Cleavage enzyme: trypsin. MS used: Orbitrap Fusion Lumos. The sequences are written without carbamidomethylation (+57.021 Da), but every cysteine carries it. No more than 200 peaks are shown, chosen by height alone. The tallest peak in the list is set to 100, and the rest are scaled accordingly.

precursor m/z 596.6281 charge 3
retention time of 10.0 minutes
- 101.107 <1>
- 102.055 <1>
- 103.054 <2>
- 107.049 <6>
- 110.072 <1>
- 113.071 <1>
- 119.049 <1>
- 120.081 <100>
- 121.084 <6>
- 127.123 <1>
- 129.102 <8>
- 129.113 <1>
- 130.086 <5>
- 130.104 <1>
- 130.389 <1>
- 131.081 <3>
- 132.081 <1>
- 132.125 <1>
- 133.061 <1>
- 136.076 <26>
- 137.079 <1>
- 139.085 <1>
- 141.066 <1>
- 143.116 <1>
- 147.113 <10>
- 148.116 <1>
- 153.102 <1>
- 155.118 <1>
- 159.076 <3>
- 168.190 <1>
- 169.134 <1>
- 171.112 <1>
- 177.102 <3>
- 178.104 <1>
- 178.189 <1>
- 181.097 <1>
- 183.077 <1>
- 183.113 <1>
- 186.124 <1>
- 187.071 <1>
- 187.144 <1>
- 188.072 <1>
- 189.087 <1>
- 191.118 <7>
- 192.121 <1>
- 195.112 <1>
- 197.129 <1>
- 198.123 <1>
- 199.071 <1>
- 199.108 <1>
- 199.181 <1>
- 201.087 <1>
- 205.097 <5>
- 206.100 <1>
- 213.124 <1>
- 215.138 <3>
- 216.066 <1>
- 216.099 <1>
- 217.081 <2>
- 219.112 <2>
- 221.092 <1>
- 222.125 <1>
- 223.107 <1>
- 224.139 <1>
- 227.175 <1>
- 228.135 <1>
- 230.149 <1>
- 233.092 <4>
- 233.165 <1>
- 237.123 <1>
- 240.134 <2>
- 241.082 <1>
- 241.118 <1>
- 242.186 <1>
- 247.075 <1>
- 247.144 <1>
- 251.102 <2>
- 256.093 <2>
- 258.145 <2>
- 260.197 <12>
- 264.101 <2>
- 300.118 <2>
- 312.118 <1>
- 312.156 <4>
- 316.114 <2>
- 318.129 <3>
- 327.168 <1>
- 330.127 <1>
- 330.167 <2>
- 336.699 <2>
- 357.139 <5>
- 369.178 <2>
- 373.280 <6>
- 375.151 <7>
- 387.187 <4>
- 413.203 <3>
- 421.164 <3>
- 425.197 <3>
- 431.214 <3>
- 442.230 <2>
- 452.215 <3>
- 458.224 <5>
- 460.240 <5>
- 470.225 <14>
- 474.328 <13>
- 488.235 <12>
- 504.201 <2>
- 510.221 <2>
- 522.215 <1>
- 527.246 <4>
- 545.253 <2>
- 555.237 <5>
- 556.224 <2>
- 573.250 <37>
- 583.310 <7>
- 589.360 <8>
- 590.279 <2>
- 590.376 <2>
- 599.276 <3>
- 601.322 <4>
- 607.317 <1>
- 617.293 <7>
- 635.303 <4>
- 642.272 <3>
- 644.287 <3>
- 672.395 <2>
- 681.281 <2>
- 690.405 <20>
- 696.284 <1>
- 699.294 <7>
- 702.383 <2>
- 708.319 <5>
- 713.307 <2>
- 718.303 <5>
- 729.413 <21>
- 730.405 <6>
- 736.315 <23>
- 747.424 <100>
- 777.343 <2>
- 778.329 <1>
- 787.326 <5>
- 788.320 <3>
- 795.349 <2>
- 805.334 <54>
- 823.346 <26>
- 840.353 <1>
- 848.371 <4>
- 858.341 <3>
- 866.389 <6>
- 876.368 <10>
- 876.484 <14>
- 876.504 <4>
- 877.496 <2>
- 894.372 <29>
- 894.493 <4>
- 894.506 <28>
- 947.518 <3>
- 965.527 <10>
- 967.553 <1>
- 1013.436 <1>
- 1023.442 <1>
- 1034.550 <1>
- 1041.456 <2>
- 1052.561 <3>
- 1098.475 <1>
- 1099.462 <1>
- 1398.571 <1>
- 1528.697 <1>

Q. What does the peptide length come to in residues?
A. 16 residues in total.

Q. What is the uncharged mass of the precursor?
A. The m/z less the proton mass (1.00728), all multiplied by 3, is 1786.862 Da.

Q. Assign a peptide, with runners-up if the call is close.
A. {"KEEADYSAFGTDTLIK": "99%"}

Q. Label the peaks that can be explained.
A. imm F = 120.081, y(7) = 747.424, b(7)-H2O = 805.334, b(5) = 573.250, imm Y = 136.076, b(7) = 823.346, b(6) = 736.315, y(7)-H2O = 729.413, y(6) = 690.405, y(8)-H2O = 876.484, y(4) = 474.328, y(2) = 260.197, y(9) = 965.527, y(1) = 147.113, b(8)-H2O = 876.368, y(5) = 589.360, y(1)-H2O = 129.102, int(AF-CO) = 191.118, b(13)-H2O²⁺ = 699.294, int(GTDT) = 375.151, imm F isotope = 121.084, y(3) = 373.280, b(5)-H2O = 555.237, a(6) = 708.319, b(6)-H2O = 718.303, b(4) = 458.224, y(1)-NH3 = 130.086, int(FG) = 205.097, y(8) = 894.493, b(3) = 387.187, int(DTL-H2O) = 312.156, int(YS-H2O) = 233.092, int(SA-CO) = 131.081, int(TDTL) = 431.214, y(9)-H2O = 947.518, int(TL) = 215.138, int(SA) = 159.076, int(FG-CO) = 177.102, int(TDT) = 318.129, y(10) = 1052.561, b(2)-H2O = 240.134, int(DTL) = 330.167, b(2) = 258.145, int(YS) = 251.102, int(TD) = 217.081, a(7) = 795.349, int(AF) = 219.112, b(3)-H2O = 369.178, b(5)-NH3 = 556.224, int(EAD) = 316.114, int(TDT-H2O) = 300.118, a(5) = 545.253, b(9) = 1041.456, y(6)-H2O = 672.395, y(6)-H2O²⁺ = 336.699, imm Y isotope = 137.079, int(EEA) = 330.127, y(10)-H2O = 1034.550, int(EEA-H2O) = 312.118, y(2)-H2O = 242.186, y(3)²⁺ = 187.144, a(2) = 230.149, int(LI-CO) = 199.181, int(TD-H2O) = 199.071, int(TL-H2O) = 197.129, int(SA-H2O) = 141.066, int(YS-CO) = 223.107, b(2)-NH3 = 241.118, int(TD-CO) = 189.087, int(EA) = 201.087, int(AF-CO) isotope = 192.121, int(AD) = 187.071, y(1) isotope = 148.116, imm E = 102.055, b(10) = 1098.475, int(EA-H2O) = 183.077, b(9)-H2O = 1023.442, int(LI) = 227.175, int(FG) isotope = 206.100, b(13)-NH3 = 1398.571, y(1)-H2O isotope = 130.104, int(FG-CO) isotope = 178.104, a(1) = 101.107

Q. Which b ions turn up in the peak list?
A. b2, b3, b4, b5, b6, b7, b9 and b10.

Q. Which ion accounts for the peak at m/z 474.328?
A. What appears at m/z 474.328 is y(4), namely the last 4 residues (TLIK), charge 1+.